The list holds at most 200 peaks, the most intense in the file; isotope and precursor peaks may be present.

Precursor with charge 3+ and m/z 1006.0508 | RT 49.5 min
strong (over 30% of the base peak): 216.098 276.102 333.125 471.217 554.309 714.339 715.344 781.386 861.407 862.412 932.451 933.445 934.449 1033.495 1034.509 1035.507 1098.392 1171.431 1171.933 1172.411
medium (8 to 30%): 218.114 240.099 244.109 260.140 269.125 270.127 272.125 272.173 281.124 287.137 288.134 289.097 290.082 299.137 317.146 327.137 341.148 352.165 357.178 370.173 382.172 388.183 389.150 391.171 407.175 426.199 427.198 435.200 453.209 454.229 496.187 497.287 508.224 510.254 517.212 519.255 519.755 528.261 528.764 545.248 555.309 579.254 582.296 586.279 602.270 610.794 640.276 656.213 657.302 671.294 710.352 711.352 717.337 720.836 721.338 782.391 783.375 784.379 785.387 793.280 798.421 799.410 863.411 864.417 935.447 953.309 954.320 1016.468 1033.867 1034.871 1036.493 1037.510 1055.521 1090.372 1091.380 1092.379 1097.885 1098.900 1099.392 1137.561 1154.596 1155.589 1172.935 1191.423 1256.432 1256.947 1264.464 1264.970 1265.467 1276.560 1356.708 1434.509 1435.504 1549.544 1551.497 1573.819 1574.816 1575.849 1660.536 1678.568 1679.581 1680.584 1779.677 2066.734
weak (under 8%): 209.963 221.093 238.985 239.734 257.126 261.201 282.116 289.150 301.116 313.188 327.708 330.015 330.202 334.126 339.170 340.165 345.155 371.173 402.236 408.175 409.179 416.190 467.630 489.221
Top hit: ATNTTWFGAC(cam)EVEDNETHC(cam)HC(cam)YGPC(cam) - firm, 99%
PTMs: carbamidomethylation on C10, carbamidomethylation on C19, carbamidomethylation on C21 and carbamidomethylation on C25
Chemical formula: C124H174N36O45S4
Calculated mass: 3015.1317 Da
Error: -0.4 ppm
Intensity explained: 43%
Backbone bonds with an ion: 17 of 24
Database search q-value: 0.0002
Observed mass: 3015.131 Da
Peak assignments:
269.125: b3-H2O
276.102: y2
287.137: b3
289.097: internal GAC(cam)
299.137: internal TNT-H2O
317.146: internal TNT
333.125: y3
334.126: y3 isotope
370.173: b4-H2O
371.173: b4-H2O isotope
388.183: b4
389.150: internal C(cam)EV
471.217: b5-H2O
496.187: y4
656.213: y5
657.302: b6-H2O
793.280: y6
861.407: b8-H2O
862.412: b8-H2O isotope
863.411: b8-H2O 2nd isotope
864.417: b8-H2O 3rd isotope
953.309: y7
954.320: y7 isotope
1033.867: y16++
1090.372: y8
1091.380: y8 isotope
1092.379: y8 2nd isotope
1097.885: y18++
1098.392: y18++ isotope
1098.900: y18++ 2nd isotope
1099.392: y18++ 3rd isotope
1171.431: y19++
1171.933: y19++ isotope
1191.423: y9
1264.464: y20++
1264.970: y20++ isotope
1265.467: y20++ 2nd isotope
1434.509: y11
1435.504: y11 isotope
1549.544: y12
1660.536: y13-H2O
1678.568: y13
1679.581: y13 isotope
1680.584: y13 2nd isotope
2066.734: y16

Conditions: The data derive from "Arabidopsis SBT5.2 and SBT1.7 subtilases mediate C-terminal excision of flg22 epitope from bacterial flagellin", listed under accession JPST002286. Conditions of this sample: organism: Arabidopsis thaliana; strain: Columbia; material: submerged culture medium; genotype: wild type; medium: B5 liquid medium with 1% sucrose; extract: Lys-C/trypsin digest. Proteolysis was carried out with trypsin. Fragmentation: HCD; instrument: Q Exactive.